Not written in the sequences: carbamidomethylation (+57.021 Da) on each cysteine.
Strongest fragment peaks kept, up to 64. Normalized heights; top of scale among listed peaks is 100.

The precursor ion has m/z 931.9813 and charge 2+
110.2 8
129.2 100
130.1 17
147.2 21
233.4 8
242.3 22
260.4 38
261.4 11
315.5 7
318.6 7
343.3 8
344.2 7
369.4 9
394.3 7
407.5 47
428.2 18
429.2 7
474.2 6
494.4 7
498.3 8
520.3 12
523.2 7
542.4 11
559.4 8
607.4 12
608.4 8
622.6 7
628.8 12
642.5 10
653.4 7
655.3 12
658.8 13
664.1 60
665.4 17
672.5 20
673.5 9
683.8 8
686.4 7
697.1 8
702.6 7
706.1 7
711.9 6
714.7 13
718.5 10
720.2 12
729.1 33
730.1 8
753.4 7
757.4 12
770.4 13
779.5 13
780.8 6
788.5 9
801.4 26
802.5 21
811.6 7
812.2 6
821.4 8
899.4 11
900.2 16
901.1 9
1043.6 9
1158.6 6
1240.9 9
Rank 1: LKGEMM[Oxidation]DLQHGSLFLK (highly likely, 90%); LKGEM[Oxidation]MDLQHGSLFLK (less likely, 10%)
Mods: oxidation on M6
Molecular formula: C82H135N21O24S2
Intensity explained: 54%
Bond coverage: 11 of 15
Measured neutral mass: 1861.948 Da
Residues whose order the peaks leave open: L1-K2, G3-E4, M6-D7, L8-Q9
Annotated peaks, taking the likeliest candidate:
immonium H	110.2
y1-H2O	129.2
y1	147.2
b2	242.3
y2	260.4
y3	407.5
b4	428.2
b4 isotope	429.2
y4	520.3
b5-NH3	542.4
b5	559.4
y5	607.4
b11^2+	628.8
y6	664.1
b12^2+	672.5
y12^2+	718.5
b13^2+	729.1
y7	801.4
y14^2+	811.6
b7	821.4

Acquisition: Source species: Mus musculus. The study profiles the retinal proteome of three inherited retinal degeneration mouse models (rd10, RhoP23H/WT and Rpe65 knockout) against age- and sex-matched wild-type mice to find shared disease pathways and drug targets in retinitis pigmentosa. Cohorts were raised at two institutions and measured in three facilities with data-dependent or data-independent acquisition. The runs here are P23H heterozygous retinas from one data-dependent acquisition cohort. The sample: material: retina; genotype: RhoP23H/WT heterozygous; health: retinitis pigmentosa model (autosomal dominant). The peptides come from proteins digested with trypsin. Peptides were fragmented with HCD and the spectra were recorded on Orbitrap Fusion Lumos. Fragment masses are of low resolution, good to about 0.5 m/z.